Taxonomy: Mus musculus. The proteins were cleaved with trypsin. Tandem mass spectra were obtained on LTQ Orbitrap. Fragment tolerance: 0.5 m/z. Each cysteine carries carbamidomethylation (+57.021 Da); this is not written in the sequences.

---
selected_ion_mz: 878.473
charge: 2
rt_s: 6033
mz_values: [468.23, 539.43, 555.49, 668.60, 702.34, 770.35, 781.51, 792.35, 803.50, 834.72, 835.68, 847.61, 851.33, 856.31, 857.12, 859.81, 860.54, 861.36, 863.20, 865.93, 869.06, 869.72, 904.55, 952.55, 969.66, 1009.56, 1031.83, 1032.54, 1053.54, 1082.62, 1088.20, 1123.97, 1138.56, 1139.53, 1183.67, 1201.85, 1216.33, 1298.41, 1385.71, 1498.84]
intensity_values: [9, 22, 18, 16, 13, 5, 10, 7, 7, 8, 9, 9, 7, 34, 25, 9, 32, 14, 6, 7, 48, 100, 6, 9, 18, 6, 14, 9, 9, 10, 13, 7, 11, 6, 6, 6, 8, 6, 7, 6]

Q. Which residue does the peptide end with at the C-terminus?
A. Arginine [R].

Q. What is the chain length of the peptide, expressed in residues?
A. The peptide has 16 residues.

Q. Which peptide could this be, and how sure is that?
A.
  QELSSELSTLLSSLSR[Label:13C(6)] (confidence 99%)

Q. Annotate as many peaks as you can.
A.
468.23  y4
555.49  y5
668.60  y6
770.35  b7-17
781.51  y7
856.31  b8-18
869.72  p-18^2
952.55  y9-17
969.66  y9
1082.62  y10
1183.67  b11-18
1201.85  b11
1385.71  y13
1498.84  y14

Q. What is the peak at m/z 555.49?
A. The peak at m/z 555.49 is y5: the last 5 residues (SSLSR), charge 1+.